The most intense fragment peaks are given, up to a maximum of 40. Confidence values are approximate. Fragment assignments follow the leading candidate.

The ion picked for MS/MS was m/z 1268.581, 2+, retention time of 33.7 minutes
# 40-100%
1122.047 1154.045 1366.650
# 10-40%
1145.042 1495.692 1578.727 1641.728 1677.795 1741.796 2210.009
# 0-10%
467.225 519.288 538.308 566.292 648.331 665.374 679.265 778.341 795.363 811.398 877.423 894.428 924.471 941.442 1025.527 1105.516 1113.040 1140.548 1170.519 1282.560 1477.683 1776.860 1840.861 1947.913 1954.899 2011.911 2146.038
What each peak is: y5 = 519.288; y6 +E = 648.331; y7 +Y = 811.398; y8 +L = 924.471; y9 +T = 1025.527; y10 +D = 1140.548; y12 +PE = 1366.650; y13 +E = 1495.692; y15 +VM(+15.99) = 1741.796; y16 +V = 1840.861; y17 +N = 1954.899; y18 +G = 2011.911; y20 +PT = 2210.009; y20(2+) = 1105.516; y21(2+) +P = 1154.045; b8 = 795.363; b9 +V = 894.428; b11 +M(+15.99)E = 1170.519; y13-18 = 1477.683; y14-64 = 1578.727; y15-64 = 1677.795; y16-64 = 1776.860; y20-64 = 2146.038; y21-64(2+) = 1122.047; y21-18(2+) = 1145.042; b7-17 = 679.265; b8-17 = 778.341; internal-PPTGN = 467.225; internal-PPTGNV = 566.292
Peptide candidates:
  NDPPTGNVVM(+15.99)EPEDTLYEGSISR - near certain
Mods: oxidation on M10
Theoretical neutral mass: 2535.1435 Da
Share of listed intensity explained: 90%
From protein: Uncharacterized protein At2g34460, chloroplastic (At2g34460, Q8H124)
Position in protein: 214-236
Organism: Arabidopsis thaliana

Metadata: The specimen is from Arabidopsis thaliana. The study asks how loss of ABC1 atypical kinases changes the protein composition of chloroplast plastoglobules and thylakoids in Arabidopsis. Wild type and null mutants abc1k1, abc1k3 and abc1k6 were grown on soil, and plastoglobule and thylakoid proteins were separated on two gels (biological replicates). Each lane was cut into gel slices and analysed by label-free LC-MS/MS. The sample: strain: Col-0; time: 2.5 weeks growth; medium: soil, 16 hour photoperiod. Proteins were subjected to digestion with trypsin. What were the spectra measured on? Q Exactive.